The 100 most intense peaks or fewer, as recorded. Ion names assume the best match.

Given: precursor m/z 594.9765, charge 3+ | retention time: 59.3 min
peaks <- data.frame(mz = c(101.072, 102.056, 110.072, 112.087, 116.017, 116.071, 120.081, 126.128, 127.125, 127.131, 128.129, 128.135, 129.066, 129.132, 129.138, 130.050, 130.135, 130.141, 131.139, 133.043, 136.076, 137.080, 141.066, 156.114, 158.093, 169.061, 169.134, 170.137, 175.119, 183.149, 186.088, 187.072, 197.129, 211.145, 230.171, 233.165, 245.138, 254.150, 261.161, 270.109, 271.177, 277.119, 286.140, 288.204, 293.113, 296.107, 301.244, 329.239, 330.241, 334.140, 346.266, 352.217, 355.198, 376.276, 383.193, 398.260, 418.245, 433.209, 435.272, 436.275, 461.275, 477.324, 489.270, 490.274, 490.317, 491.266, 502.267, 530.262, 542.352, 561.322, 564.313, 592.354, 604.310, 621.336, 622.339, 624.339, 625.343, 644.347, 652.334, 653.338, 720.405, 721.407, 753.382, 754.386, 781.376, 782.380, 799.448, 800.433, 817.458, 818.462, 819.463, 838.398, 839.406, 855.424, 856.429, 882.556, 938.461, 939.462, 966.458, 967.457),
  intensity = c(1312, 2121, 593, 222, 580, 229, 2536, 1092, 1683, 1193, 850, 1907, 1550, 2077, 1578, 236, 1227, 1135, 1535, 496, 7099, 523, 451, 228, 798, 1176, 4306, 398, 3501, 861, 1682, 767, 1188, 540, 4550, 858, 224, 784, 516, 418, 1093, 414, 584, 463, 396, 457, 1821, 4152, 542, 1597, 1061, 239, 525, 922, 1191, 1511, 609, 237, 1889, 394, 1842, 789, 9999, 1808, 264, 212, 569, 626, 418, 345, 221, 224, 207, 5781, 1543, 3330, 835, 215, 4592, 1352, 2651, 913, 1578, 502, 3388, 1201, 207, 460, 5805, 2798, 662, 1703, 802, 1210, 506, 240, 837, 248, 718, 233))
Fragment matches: 175.119 -> y(1), 288.204 -> y(2), 435.272 -> y(3), 564.313 -> y(4), 621.336 -> y(5), 720.405 -> y(6), 817.458 -> y(7), 329.239 -> b(1), 489.270 -> b(2), 652.334 -> b(3), 781.376 -> b(4), 838.398 -> b(5), 966.458 -> b(6), 158.093 -> y(1)-NH3, 271.177 -> y(2)-NH3, 418.245 -> y(3)-NH3, 604.310 -> y(5)-NH3, 799.448 -> y(7)-H2O, 800.433 -> y(7)-NH3, 301.244 -> a(1), 461.275 -> a(2), 624.339 -> a(3), 753.382 -> a(4), 938.461 -> a(6), 169.061 -> internal EG-H2O, 169.134 -> internal PV-CO, 186.088 -> internal GQ, 187.072 -> internal EG, 197.129 -> internal PV, 233.165 -> internal FI-CO, 254.150 -> internal PVG, 261.161 -> internal FI, 277.119 -> internal EF, 286.140 -> internal VGE, 293.113 -> internal YE, 334.140 -> internal GEF, 383.193 -> internal PVGE, 433.209 -> internal VGEF, 530.262 -> internal PVGEF, 101.072 -> Q immonium, 102.056 -> E immonium, 112.087 -> R-NH3 immonium, 120.081 -> F immonium, 133.043 -> C(cam) immonium, 136.076 -> Y immonium, 230.171 -> cleaved tag, 126.128 -> reporter ion, 127.125 -> reporter ion, 127.131 -> reporter ion, 128.129 -> reporter ion, 128.135 -> reporter ion, 129.132 -> reporter ion, 129.138 -> reporter ion, 130.135 -> reporter ion, 130.141 -> reporter ion, 131.139 -> reporter ion, 137.080 -> Y immonium 13C, 170.137 -> internal PV-CO 13C, 330.241 -> b(1) 13C, 436.275 -> y(3) 13C, 490.274 -> b(2) 13C, 622.339 -> y(5) 13C, 625.343 -> a(3) 13C, 653.338 -> b(3) 13C, 721.407 -> y(6) 13C, 754.386 -> a(4) 13C, 782.380 -> b(4) 13C, 818.462 -> y(7) 13C, 819.463 -> y(7) 13C2, 839.406 -> b(5) 13C, 939.462 -> a(6) 13C, 967.457 -> b(6) 13C
ID: [TMT6plex]-VC[Carbamidomethyl]YEGQPVGEFIR, confident
Formula: C77[13C]4H124N19[15N]O23S
From protein: Glycerol-3-phosphate dehydrogenase [NAD(+)], cytoplasmic (Gpd1, P13707)
Protein positions: 328-340
Measured neutral mass: 1781.908 Da
Order taken from the database: none

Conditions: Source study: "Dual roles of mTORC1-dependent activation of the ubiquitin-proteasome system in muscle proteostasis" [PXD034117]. Species: Mus musculus. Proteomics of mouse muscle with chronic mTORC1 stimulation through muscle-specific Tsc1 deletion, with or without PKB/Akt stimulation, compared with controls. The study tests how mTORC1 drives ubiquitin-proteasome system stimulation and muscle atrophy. Sample conditions: material: skeletal muscle. The digesting enzyme was trypsin. The instrument was Q Exactive HF.